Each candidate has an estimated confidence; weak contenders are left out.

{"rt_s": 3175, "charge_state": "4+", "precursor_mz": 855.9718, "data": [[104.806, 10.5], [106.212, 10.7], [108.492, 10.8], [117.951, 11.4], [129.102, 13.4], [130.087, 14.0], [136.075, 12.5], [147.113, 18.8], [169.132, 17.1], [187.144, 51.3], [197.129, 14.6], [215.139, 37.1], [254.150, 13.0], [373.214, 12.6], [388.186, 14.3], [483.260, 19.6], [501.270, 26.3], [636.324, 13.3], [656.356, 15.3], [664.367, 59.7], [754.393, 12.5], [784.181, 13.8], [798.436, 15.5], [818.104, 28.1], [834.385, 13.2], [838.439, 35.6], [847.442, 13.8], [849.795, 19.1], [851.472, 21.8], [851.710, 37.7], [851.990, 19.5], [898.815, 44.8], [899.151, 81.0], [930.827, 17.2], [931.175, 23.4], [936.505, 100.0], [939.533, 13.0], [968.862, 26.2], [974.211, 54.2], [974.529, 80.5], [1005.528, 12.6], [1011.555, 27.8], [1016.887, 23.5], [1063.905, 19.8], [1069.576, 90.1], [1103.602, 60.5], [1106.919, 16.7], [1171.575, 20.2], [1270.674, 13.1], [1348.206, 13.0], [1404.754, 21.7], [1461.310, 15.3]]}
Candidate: LTGTQIIELADRLQISVADLVNQQHPEYKK (confidence 90%)
Modified residues: none
Molecular formula: C151H250N42O48
Precursor mass error: +4.9 ppm
Intensity explained: 60%
Cleavages seen: 11 of 29
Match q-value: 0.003
Organism: Cellulophaga lytica
Order not shown by the fragments: L1-T2, G3-T4, E8-L9, A10-R12, L13-L20, N22-H25, P26-K29
Fragment assignments:
mz,ion
147.113,y1
664.367,y5
1171.575,y9
1270.674,y10
818.104,y21(3+)
898.815,y23(3+)
936.505,y24(3+)
974.211,y25(3+)
1016.887,y26(3+)
1069.576,y28(3+)
215.139,b2
373.214,b4
501.270,b5
656.356,b12(2+)
129.102,y1-18
130.087,y1-17
197.129,b2-18
254.150,b3-18
483.260,b5-18
187.144,a2
851.472,prec-18(4+)
851.710,prec-17(4+)
388.186,int TGTQ
136.075,imm. Y
899.151,y23(3+)+i

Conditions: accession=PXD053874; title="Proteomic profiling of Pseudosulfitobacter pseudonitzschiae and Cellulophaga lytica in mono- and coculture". The study's record names Cellulophaga lytica and Pseudosulfitobacter pseudonitzschiae. The sample: material: cells from agar colonies; medium: RMAR agar (1.2% agar). The protease here was trypsin. MS instrument: Orbitrap Exploris 480 | fragmentation: HCD.